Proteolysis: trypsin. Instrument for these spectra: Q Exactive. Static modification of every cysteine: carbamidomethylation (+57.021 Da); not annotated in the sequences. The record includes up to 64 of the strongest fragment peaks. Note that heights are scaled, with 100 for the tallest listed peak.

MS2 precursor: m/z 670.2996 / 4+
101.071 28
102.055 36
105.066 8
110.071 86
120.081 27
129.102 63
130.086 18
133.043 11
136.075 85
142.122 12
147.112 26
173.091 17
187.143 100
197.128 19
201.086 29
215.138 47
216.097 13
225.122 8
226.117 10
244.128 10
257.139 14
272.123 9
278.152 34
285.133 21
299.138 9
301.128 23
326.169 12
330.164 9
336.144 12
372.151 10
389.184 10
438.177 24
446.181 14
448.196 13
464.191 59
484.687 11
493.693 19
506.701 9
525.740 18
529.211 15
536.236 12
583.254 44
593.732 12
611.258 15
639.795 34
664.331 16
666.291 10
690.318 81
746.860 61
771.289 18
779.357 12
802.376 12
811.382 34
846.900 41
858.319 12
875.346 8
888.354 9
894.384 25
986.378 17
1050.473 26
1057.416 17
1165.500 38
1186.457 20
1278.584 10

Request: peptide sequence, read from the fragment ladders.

From precursor m/z 670.2996 and charge 4+, the neutral mass comes to 2677.169 Da.

Stepping through the y ions from the C-terminus, beginning from water plus a proton (19.018):
y1 147.112: +128.094 = K
y2 278.152: +131.040 = M
y4 536.236: +258.084 = possibly E + E
y5 664.331: +128.095 = K
y6 779.357: +115.026 = D
y7 894.384: +115.027 = D
y? 1050.473: +156.089 = maybe R, or G + V; order not shown
y? 1165.500: +115.027 = D
y? 1278.584: +113.084 = L/I
Difference between MH+ and the last y ion: 1399.59 = a gap that this step does not resolve

b series read N-terminus first; origin at a proton (1.007):
b? 464.191: +463.184 = a gap that this step does not resolve
b? 611.258: +147.067 = F
b? 771.289: +160.031 = C(+57.02)
b? 858.319: +87.030 = S
b? 986.378: +128.059 = Q
b? 1057.416: +71.038 = A
b? 1186.457: +129.041 = E

Given the precursor mass, the b ion at 1186.457 and the y ion at 1278.584 break bonds that are 214.14 apart: maybe L/I + T; order not shown

Together the steps give <463.184>FCSQAE<214.14>LD<156.089>DDK<258.084>MK, with each open stretch written as its mass. Each L may be isoleucine.

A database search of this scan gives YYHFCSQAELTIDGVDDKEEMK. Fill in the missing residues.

463.184: YYH, 463.186 by calculation
214.14: LT, 214.132 by calculation
156.089: GV, 156.090 by calculation
258.084: EE, 258.085 by calculation
Total: 2677.168 Da calculated, 2677.169 Da from the precursor.

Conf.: very strong, 99%
Labelled peaks: 147.112 y1, 278.152 y2, 536.236 y4, 664.331 y5, 779.357 y6, 894.384 y7, 1050.473 y9, 525.740 y9^2, 1165.500 y10, 583.254 y10^2, 1278.584 y11, 639.795 y11^2, 690.318 y12^2, 746.860 y13^2, 811.382 y14^2, 846.900 y15^2, 464.191 b3, 611.258 b4, 771.289 b5, 858.319 b6, 986.378 b7, 493.693 b7^2, 1057.416 b8, 529.211 b8^2, 1186.457 b9, 593.732 b9^2, 129.102 y1-H2O, 130.086 y1-NH3, 389.184 y3-H2O, 802.376 y14-H2O^2, 446.181 b3-H2O, 484.687 b7-H2O^2, 299.138 a2, 173.091 int AE-CO, 187.143 int LT-CO, 197.128 int LT-H2O, 201.086 int AE, 215.138 int LT, 216.097 int SQ, 244.128 int DK, 257.139 int HF-CO, 272.123 int DGV, 285.133 int HF, 301.128 int YH, 330.164 int TID, 448.196 int YHF, 101.071 immonium Q, 102.055 immonium E, 110.071 immonium H, 120.081 immonium F, 133.043 immonium C(cam), 136.075 immonium Y